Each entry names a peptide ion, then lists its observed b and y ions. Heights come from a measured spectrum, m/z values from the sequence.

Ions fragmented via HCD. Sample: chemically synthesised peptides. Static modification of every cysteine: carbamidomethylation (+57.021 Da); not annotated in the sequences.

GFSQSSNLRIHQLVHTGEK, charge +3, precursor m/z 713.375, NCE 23
816.45	333 [y14++]
859.97	999 [y15++]
967.51	666 [y17++]

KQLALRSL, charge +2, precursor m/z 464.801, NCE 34
132.10	38 [y1]
219.13	38 [y2]
257.16	101 [b2]
355.74	25 [b6++]
370.24	51 [b3]
375.24	89 [y3]
399.25	13 [b7++]
441.28	13 [b4]
488.32	126 [y4]
559.36	506 [y5]
672.44	999 [y6]
800.50	695 [y7]

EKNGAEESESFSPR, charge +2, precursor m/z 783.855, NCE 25
175.12	40 [y1]
258.14	140 [b2]
272.17	160 [y2]
359.20	220 [y3]
372.19	210 [b3]
500.25	70 [b5]
506.27	80 [y4]
593.30	280 [y5]
629.29	90 [b6]
655.29	70 [y12++]
719.33	300 [y13++]
722.35	150 [y6]
758.33	60 [b7]
809.38	470 [y7]
845.36	60 [b8]
938.42	440 [y8]
974.41	50 [b9]
1067.46	480 [y9]
1138.50	250 [y10]
1195.52	529 [y11]
1295.54	90 [b12]
1309.57	999 [y12]

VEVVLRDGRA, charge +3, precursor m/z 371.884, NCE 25
229.12	120 [b2]
303.18	80 [y3]
344.20	30 [y6++]
393.73	110 [y7++]
443.27	929 [y8++]
507.79	999 [y9++]

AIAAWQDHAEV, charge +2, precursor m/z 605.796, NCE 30
118.09	90 [y1]
185.13	999 [b2]
247.13	10 [y2]
256.17	729 [b3]
327.20	190 [b4]
442.70	160 [y7++]
455.22	180 [y4]
478.22	30 [y8++]
513.28	40 [b5]
513.74	50 [y9++]
570.25	200 [y5]
698.31	220 [y6]
884.39	539 [y7]
955.43	450 [y8]
964.46	20 [b9]
1026.46	909 [y9]
1093.51	40 [b10]

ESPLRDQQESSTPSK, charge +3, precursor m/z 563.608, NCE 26
147.11	34 [y1]
217.08	114 [b2]
234.14	23 [y2]
303.66	11 [y6++]
331.20	227 [y3]
368.18	11 [y7++]
432.25	45 [y4]
477.74	45 [b8++]
519.28	148 [y5]
542.26	11 [b9++]
553.75	11 [y10++]
606.31	602 [y6]
631.80	193 [y11++]
688.34	114 [y12++]
698.35	34 [b6]
735.35	420 [y7]
736.87	999 [y13++]
780.39	57 [y14++]
826.41	23 [b7]
863.41	91 [y8]
954.46	11 [b8]

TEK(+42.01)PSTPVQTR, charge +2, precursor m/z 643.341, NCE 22
231.10	30 [b2]
276.17	10 [y2]
401.20	470 [b3]
443.24	20 [y8++]
528.30	569 [y9++]
600.35	120 [y5]
686.34	40 [b6]
701.39	20 [y6]
788.43	30 [y7]
885.48	999 [y8]
1055.58	40 [y9]

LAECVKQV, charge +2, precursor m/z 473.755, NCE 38
118.09	180 [y1]
185.13	999 [b2]
246.14	340 [y2]
314.17	160 [b3]
374.24	829 [y3]
473.31	150 [y4]
474.20	80 [b4]
573.27	30 [b5]
633.34	150 [y5]
762.38	80 [y6]
829.42	30 [b7]
833.42	100 [y7]

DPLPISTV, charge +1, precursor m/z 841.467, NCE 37
118.09	35 [y1]
213.09	999 [b2]
219.13	223 [y2]
306.17	200 [y3]
326.17	646 [b3]
419.25	35 [y4]
423.22	505 [b4]
516.30	400 [y5]
536.31	24 [b5]

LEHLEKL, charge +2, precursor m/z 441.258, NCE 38
132.10	310 [y1]
243.13	110 [b2]
260.20	230 [y2]
320.19	120 [y5++]
375.71	30 [b6++]
380.19	999 [b3]
389.24	120 [y3]
493.28	100 [b4]
502.32	80 [y4]
622.32	50 [b5]
639.38	80 [y5]
750.41	20 [b6]
768.43	70 [y6]